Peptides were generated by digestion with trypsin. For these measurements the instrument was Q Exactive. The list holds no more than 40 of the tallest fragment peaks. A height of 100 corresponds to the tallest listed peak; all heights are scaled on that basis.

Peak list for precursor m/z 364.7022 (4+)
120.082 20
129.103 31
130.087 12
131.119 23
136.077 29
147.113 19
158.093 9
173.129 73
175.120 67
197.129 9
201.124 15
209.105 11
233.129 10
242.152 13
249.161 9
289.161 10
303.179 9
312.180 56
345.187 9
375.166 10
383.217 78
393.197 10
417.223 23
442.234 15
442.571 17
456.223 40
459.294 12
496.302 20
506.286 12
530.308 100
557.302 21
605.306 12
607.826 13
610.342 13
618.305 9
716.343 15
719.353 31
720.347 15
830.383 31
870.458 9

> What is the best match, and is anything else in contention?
{"LQTSRPYNIAHR": 0.98}

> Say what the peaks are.
175.120  y1
312.180  y2
383.217  y3
496.302  y4
610.342  y5
870.458  y7
557.302  y9(2+)
607.826  y10(2+)
242.152  b2
158.093  y1-17
345.187  internal-TSR
375.166  internal-PYN
136.077  Y immonium